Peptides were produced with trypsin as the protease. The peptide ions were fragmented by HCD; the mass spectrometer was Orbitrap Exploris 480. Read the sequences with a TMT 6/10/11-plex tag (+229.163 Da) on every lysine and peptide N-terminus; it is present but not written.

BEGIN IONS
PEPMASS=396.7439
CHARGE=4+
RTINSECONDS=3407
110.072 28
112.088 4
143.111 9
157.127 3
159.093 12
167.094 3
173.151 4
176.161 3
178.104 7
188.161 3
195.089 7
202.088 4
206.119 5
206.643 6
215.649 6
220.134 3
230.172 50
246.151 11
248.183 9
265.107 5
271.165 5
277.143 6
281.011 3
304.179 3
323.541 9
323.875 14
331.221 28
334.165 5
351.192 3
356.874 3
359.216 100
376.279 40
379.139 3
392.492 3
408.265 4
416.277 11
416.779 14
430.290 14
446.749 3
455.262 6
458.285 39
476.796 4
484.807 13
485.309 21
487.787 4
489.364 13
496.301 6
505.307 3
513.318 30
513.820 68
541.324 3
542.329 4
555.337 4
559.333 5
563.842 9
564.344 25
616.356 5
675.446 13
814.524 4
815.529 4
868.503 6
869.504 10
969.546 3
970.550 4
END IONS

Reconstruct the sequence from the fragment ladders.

In neutral form, the 4+ precursor at m/z 396.7439 has a mass of 1582.946 Da.

The y series goes from the C-terminus, and its starting value is water plus a proton (19.018):
y1 376.279: +357.261 = K(+229.16)
y2 489.364: +113.085 = L/I
y3 675.446: +186.082 = W
Last y ion to whole peptide (MH+): 908.51 = a gap, left open

b ladder, read from the N-terminal end, beginning with a proton (1.007):
b1 359.216: +358.209 = E with the terminal +229.16
b2 458.285: +99.069 = V
b3 559.333: +101.048 = T
b4 616.356: +57.023 = G

b 616.356 plus y 675.446 differs from the neutral mass plus two protons by 293.16 = perhaps H + R (order unknown)

So far the sequence reads EVTG[293.16 Da]WLK, with masses in place of the unread parts. Leu and Ile weigh the same, so both are written L.

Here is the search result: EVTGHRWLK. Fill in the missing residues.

HR accounts for the 293.16 gap (calc. 293.160).
Whole peptide: calculated 1582.935 Da, measured 1582.946.

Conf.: 99%
Fragment assignments: 359.216 b1, 230.172 whole tag, 376.279 y1, 458.285 b2, 513.318 y6++, 110.072 imm H, 331.221 a1, 430.290 a2, 489.364 y2, 484.807 y5++, 675.446 y3, 159.093 imm W, 416.277 y4++, 563.842 y7++, 323.541 y5+++, 195.089 internal GH, 455.262 b6++, 616.356 b4, 559.333 b3, 815.529 y4-NH3 13C, 112.088 imm R-NH3, 814.524 y4-NH3, 351.192 internal GHR, 167.094 internal GH-CO, 446.749 b6-NH3++, 541.324 b3-H2O